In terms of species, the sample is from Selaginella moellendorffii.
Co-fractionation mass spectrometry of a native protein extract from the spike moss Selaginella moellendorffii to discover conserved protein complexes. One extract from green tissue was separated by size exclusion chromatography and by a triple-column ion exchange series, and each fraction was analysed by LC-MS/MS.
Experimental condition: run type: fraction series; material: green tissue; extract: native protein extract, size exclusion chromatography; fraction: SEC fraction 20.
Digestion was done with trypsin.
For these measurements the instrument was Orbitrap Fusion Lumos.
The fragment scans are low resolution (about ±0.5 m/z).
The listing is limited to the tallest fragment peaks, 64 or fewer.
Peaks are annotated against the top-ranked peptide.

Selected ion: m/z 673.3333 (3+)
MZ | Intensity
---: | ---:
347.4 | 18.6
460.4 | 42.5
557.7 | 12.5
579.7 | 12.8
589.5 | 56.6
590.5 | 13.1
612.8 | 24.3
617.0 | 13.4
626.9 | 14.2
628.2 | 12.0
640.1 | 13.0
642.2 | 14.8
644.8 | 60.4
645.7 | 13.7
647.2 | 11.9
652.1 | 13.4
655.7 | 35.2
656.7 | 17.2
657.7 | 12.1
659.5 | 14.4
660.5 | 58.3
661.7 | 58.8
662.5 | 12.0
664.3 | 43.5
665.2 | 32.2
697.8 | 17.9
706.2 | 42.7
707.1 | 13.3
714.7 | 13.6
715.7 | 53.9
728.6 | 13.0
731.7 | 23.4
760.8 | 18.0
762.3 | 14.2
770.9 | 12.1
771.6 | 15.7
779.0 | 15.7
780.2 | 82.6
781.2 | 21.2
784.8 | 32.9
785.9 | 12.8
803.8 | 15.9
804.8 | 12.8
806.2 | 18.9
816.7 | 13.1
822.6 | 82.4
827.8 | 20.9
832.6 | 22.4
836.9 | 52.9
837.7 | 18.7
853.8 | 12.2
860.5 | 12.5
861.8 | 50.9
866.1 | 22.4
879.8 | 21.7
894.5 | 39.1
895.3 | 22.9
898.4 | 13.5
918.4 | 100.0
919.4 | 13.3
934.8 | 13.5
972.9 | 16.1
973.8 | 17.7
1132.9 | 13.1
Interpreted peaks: 347.4 [y3 +DGR], 460.4 [y4 +I], 589.5 [y5 +E], 660.5 [y6 +A], 731.7 [y7 +A], 860.5 [y8 +E], 715.7 [b14++], 780.2 [b15++ +E], 836.9 [b16++ +I], 644.8 [b12++ or y18+++], 590.5 [y5 13C]
Likeliest peptide: SFLHISSSALDEAAEIDGR, probability 90%
Modifications: none; Chemical formula: C86H136N24O32; Calculated mass: 2016.9752 Da; Matched intensity: 29%; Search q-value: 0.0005; Protein match: Glutamyl-tRNA(Gln) amidotransferase subunit A, chloroplastic/mitochondrial (GATA, D8RC82); Location: 58-76; Precursor neutral mass: 2016.978 Da